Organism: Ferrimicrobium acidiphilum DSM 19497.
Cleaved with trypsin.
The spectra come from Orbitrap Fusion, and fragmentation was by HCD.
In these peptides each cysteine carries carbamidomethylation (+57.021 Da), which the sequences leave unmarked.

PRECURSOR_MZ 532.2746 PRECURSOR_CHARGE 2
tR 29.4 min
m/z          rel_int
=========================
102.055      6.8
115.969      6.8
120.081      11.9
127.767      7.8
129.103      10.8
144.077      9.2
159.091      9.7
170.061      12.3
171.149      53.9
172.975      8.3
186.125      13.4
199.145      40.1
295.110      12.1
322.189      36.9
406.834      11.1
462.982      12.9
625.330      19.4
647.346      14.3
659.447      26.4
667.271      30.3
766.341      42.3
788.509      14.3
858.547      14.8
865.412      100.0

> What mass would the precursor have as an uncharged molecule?
Computed: 1062.535 Da. Method: (m/z − 1.00728) × 2.

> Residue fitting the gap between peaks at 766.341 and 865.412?
The gap is 99.071, which matches valine (V), residue mass 99.068.

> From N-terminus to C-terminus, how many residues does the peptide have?
Its length is 9 residues.

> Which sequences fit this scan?
VVVVDDDFR
Confidence in the match: 99%

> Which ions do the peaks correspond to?
120.081 immonium F | 171.149 a2 | 199.145 b2 | 322.189 y2 | 667.271 y5 | 766.341 y6 | 865.412 y7

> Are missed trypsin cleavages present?
No site was missed.

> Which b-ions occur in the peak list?
b2.